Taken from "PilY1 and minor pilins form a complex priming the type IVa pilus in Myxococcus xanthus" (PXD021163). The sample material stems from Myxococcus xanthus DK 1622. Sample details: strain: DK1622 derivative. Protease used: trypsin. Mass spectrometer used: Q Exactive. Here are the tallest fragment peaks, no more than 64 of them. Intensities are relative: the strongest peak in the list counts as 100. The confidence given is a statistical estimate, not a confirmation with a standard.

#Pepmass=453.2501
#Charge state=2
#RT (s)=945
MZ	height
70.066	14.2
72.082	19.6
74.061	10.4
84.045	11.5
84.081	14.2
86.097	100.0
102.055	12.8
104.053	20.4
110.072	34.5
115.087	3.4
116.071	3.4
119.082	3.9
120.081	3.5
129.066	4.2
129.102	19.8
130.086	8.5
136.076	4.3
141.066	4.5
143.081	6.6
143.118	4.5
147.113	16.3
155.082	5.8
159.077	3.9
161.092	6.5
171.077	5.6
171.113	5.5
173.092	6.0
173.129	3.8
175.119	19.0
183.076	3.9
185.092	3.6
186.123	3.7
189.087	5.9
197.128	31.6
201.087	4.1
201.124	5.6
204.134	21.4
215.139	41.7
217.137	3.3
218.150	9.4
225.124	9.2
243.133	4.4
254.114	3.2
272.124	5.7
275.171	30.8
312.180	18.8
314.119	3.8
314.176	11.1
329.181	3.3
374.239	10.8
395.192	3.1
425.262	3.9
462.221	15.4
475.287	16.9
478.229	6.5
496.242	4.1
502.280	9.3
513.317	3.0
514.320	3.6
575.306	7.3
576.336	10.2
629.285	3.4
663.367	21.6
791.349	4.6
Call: ELSTTVAGK 0.99
Elemental formula: C38H68N10O15; Calculated mass: 904.4866 Da; Share of listed intensity explained: 59%; Cleavages seen: 7 of 8; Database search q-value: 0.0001; Protein: Lipoprotein (MXAN_6658, Q1CXU8); Protein positions: 51-59; Taxon: Myxococcus xanthus; Order not shown by the fragments: E1-L2
Explained peaks: 72.082 is imm(V); 74.061 is imm(T); 84.045 is imm(E-H2O); 84.081 is imm(K-NH3); 86.097 is imm(L/I); 102.055 is a1; 129.066 is AG internal; 129.102 is y1-H2O; 130.086 is y1-NH3; 143.118 is VA-CO internal; 147.113 is y1; 161.092 is ST-CO internal; 171.077 is ST-H2O internal; 171.113 is VA internal; 173.129 is LS-CO internal; 186.123 is y2-H2O; 189.087 is ST internal; 201.124 is LS internal; 204.134 is y2; 215.139 is a2; 225.124 is b2-H2O; 243.133 is b2; 275.171 is y3; 329.181 is TVAG internal; 374.239 is y4; 475.287 is y5; 576.336 is y6; 663.367 is y7